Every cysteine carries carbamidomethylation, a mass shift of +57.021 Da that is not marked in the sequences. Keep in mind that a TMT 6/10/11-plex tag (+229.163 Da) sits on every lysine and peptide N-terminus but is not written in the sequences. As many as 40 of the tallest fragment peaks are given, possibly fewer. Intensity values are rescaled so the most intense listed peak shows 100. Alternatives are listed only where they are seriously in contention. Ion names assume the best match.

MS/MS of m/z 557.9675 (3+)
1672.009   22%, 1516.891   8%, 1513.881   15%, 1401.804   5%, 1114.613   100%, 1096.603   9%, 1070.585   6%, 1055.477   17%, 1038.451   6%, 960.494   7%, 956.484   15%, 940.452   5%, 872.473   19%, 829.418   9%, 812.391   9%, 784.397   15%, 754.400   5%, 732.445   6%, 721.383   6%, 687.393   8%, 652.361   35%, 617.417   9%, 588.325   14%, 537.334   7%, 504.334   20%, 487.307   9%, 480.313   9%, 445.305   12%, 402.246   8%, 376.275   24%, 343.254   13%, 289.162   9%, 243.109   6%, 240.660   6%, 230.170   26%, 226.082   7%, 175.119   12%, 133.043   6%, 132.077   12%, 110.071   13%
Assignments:
376.28	y1
504.33	y2
617.42	y3
732.45	y4
343.25	b1
480.31	b2
240.66	b2²⁺
537.33	b3
652.36	b4
812.39	b5
940.45	b6
1055.48	b7
487.31	y2-NH3
1038.45	b7-NH3
784.40	a5
110.07	imm. H
133.04	imm. C(cam)
230.17	cleaved tag
Proposed sequence: LHGDCQDLQK 99%
Calculated mass: 1670.8816 Da
Intensity explained: 43%
Bonds covered: 9 of 9
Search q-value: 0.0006
Measured neutral mass: 1670.881 Da
Stretches of unproven order: none

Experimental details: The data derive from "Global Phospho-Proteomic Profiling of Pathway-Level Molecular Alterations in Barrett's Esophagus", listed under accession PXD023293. The sample originates from Homo sapiens. For digestion, trypsin was used. Instrument = Q Exactive HF-X. Where isotope peaks gave a fragment's charge, it was converted to its singly charged m/z.